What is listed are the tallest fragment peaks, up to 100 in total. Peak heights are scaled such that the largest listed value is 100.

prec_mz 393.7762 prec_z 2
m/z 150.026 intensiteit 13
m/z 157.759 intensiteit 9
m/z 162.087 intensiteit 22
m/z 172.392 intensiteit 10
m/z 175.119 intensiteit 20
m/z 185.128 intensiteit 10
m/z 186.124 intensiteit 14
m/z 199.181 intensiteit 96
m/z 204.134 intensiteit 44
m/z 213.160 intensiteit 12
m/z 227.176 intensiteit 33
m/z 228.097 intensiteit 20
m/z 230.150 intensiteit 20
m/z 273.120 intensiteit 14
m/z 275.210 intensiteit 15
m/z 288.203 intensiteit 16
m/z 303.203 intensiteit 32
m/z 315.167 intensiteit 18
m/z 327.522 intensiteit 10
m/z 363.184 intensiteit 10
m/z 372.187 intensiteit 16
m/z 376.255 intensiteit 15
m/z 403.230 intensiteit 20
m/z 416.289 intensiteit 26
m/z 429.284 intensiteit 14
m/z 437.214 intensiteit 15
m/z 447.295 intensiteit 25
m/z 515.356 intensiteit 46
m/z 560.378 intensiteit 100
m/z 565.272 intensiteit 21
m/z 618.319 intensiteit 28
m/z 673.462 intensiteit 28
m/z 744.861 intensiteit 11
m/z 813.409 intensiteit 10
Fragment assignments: 275.210 = y2 +KK | 376.255 = y3 +T | 447.295 = y4 +A | 560.378 = y5 +L | 673.462 = y6 +L | 227.176 = b2 +LL | 429.284 = y4-H2O | 199.181 = a2 | 185.128 = int(LA) | 230.150 = int(TK)
Match: LLLATKK
Estimated probability: 0.95
Runners-up: none
PTMs: none; Intensity explained: 44%; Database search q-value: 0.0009; From protein: Type 2 topoisomerase subunit A (gyrA, O67108); Measured neutral mass: 785.538 Da

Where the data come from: Material from Aquifex aeolicus was analysed. Conditions of this sample: strain: VF5; material: cells; medium: SME mineral medium with H2/CO2 and thiosulfate; time: late exponential phase; extract: soluble fraction. enzyme=trypsin. Mass spectrometer: Q Exactive. Fragmentation method: HCD.